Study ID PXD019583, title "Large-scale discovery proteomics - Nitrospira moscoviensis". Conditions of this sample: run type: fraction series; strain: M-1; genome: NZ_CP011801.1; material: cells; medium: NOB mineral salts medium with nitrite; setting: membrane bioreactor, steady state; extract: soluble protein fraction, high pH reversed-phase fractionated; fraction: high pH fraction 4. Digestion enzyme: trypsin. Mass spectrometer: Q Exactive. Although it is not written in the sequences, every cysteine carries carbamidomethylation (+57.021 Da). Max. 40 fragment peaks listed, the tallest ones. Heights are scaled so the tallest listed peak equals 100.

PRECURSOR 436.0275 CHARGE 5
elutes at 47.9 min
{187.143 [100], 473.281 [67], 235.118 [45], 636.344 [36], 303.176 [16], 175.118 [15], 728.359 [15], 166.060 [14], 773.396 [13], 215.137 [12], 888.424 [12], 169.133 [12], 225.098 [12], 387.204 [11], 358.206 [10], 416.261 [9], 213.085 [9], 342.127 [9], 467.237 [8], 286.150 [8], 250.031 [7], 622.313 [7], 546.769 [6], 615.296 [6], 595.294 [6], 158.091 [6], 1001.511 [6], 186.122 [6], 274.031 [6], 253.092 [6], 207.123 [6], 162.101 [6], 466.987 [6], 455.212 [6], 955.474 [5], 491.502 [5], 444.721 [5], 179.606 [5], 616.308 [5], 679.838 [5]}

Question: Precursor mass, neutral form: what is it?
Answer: Subtract 1.00728 from the m/z and multiply the result by 5: 2175.101 Da.

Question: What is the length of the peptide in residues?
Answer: It contains 20 residues.

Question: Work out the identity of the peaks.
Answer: y1-NH3 158.091 | y1 175.118 | int GK 186.122 | a2 187.143 | int PH-CO 207.123 | int PD 213.085 | b2 215.137 | int HS 225.098 | int PH 235.118 | int DH 253.092 | y3-NH3 286.150 | y3 303.176 | int PDE 342.127 | y7 2+ 387.204 | y4 416.261 | y8 2+ 444.721 | int PDEL 455.212 | b9 2+ 467.237 | y5 473.281 | y11 2+ 622.313 | y6 636.344 | y12 2+ 679.838 | y13 2+ 728.359 | y7 773.396 | y8 888.424 | y9 1001.511

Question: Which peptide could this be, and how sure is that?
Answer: TIPHSGKPDELIDHYGIGAR (high, 99%)